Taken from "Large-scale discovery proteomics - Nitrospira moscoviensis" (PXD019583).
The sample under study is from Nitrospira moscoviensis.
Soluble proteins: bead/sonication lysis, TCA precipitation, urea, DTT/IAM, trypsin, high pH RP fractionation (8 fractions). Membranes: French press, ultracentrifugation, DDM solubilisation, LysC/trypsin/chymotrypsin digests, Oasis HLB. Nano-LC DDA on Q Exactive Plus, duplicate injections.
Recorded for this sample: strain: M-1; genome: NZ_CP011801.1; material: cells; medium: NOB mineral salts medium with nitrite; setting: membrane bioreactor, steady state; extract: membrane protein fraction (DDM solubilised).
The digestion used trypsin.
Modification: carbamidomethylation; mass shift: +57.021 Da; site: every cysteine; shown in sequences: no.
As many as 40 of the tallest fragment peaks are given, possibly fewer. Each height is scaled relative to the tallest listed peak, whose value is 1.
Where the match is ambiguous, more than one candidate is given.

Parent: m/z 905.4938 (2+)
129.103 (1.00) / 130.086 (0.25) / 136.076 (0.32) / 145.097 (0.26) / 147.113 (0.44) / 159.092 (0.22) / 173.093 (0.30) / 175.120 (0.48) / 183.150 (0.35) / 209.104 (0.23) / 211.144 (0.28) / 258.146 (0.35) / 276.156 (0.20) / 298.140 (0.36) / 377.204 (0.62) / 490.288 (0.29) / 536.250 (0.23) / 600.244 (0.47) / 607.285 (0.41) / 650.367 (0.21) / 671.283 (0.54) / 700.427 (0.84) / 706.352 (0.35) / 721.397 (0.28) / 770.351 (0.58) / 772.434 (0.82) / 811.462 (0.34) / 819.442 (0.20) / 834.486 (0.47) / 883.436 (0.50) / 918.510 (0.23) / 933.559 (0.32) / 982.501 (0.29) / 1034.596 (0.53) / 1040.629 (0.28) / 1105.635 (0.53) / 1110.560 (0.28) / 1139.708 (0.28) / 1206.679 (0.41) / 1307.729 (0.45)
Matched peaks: [(129.103, "y1-H2O"), (130.086, "y1-NH3"), (147.113, "y1"), (183.150, "int. PL-CO"), (209.104, "int. HA"), (211.144, "int. PL"), (258.146, "y2-H2O"), (276.156, "y2"), (298.140, "b3-H2O"), (377.204, "y3"), (490.288, "y4"), (536.250, "b5-CH4SO"), (600.244, "b5"), (607.285, "b6-CH4SO"), (671.283, "b6"), (700.427, "y6"), (706.352, "b7-CH4SO"), (770.351, "b7"), (811.462, "y7-NH3"), (819.442, "b8-CH4SO"), (883.436, "b8"), (918.510, "b9-CH4SO"), (982.501, "b9"), (1040.629, "y9"), (1110.560, "b10"), (1139.708, "y10")]
Proposed sequence: (fo)-SLSM(ox)HAVLVQPLLTEK [fairly confident]
Formula: C80H136N20O25S; Calculated mass: 1808.9706 Da; Precursor error: +1.3 ppm; Matched intensity: 64%; Backbone bonds with an ion: 10 of 15; Protein: Large ribosomal subunit protein uL23 (rplW, A0A0K2G9I7); Position in protein: 2-17; Protein's organism: Nitrospira moscoviensis; Precursor neutral mass: 1808.973 Da; Order not shown by the fragments: S1-H5, P11-L12